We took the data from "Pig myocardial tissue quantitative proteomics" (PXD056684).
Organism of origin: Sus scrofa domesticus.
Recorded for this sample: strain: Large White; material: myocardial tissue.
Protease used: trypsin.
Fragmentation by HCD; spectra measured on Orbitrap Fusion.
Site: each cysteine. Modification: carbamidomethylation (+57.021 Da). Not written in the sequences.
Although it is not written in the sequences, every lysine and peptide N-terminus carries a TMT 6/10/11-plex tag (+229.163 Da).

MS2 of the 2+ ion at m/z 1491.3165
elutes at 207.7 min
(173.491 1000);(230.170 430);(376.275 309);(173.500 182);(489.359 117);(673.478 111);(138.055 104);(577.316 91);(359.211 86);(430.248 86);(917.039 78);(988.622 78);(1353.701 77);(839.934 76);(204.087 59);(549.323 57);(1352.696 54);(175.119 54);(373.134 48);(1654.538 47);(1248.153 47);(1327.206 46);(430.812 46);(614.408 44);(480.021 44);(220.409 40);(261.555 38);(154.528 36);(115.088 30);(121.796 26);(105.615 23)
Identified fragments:
mz,ion
376.28,y1
489.36,y2
673.48,y4
988.62,y7
917.04,y13^2+
359.21,b1
430.25,b2
577.32,b3
839.93,b11^2+
549.32,a3
230.17,tag ion
What it could be:
- EAFLNTEDKGDSLDSVEALIK - 90%
Modified residues: only the fixed ones; Molecular formula: C123[13C]12H220N27[15N]3O44; Theoretical neutral mass: 2980.6213 Da; Share of listed intensity explained: 43%; Stretches of unproven order: L4-D8, K9-D11, S12-D14, S15-E17, A18-L19